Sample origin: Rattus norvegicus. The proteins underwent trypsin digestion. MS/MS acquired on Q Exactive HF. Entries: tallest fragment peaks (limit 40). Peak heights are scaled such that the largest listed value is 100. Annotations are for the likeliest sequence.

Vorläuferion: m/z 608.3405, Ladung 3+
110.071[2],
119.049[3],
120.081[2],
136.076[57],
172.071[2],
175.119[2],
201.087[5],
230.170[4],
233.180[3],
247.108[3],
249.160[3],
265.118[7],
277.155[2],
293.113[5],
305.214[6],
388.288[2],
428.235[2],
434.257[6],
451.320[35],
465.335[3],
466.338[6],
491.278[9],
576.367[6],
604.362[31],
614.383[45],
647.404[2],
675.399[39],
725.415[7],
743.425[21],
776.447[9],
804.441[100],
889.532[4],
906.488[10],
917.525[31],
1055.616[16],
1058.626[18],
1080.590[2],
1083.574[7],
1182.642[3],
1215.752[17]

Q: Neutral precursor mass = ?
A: That works out to 1822.000 Da: (m/z − 1.00728) × 3.

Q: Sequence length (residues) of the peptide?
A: The peptide has 10 residues.

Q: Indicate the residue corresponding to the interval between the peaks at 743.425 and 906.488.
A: Gap of 163.063 observed, consistent with residue mass 163.063 for tyrosine (Y).

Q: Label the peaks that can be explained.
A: y1 451.320 | y2 614.383 | y3 743.425 | y4 906.488 | b1 434.257 | b2 491.278 | b3 604.362 | b4 675.399 | b5 804.441 | b6 917.525 | b7 1080.590 | y3-18 725.415 | a3 576.367 | a4 647.404 | a5 776.447 | a6 889.532 | internal-AE 201.087 | internal-LY-28 249.160 | internal-YE-28 265.118 | internal-LY 277.155 | internal-YE 293.113 | imm(Y) 136.076 | intact tag 305.214

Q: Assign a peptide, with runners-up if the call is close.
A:
- (tmtpro)-EGLAELYEYK(tmtpro)	0.99

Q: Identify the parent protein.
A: Cytoskeleton-associated protein 5 (Ckap5, A0A8I6ALB1), residues 1856 to 1865.